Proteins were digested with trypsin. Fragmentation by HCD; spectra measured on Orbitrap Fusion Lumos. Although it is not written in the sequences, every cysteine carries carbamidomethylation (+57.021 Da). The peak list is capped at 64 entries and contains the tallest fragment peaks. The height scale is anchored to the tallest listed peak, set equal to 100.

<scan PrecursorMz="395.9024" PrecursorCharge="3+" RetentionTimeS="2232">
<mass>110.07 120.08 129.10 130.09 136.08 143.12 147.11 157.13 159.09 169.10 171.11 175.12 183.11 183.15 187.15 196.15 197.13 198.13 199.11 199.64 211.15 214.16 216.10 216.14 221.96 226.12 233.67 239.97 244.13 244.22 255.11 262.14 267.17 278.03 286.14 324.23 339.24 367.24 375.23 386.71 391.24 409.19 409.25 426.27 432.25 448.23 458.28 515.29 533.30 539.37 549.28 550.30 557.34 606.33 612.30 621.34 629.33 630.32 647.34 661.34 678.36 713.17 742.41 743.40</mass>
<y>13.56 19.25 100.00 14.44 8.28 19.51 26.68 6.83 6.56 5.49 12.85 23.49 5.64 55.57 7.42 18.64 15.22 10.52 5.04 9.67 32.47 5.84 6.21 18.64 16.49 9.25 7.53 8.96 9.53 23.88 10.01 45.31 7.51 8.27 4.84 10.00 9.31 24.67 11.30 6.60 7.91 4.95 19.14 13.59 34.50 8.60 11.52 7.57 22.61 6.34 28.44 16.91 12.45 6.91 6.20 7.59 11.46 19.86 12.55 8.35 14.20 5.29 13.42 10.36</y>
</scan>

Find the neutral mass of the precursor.
1184.685 Da; that is (m/z − 1.00728) times 3.

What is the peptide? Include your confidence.
SKPILNTGLDK
Assignment confidence: 0.99

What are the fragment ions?
y1 147.11 | y2 262.14 | y3 375.23 | y4 432.25 | y5 533.30 | y6 647.34 | b2 216.14 | b4 426.27 | y1-H2O 129.10 | y1-NH3 130.09 | y2-H2O 244.13 | y6-H2O 629.33 | y6-NH3 630.32 | y7-H2O 742.41 | y7-NH3 743.40 | b2-H2O 198.13 | b2-NH3 199.11 | b4-NH3 409.25 | int. GLD 286.14 | int. PIL 324.23 | int. KPI 339.24

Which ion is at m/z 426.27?
You are looking at b4 at m/z 426.27, which corresponds to the first 4 residues (SKPI), charge 1+.

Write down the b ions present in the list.
b2 and b4.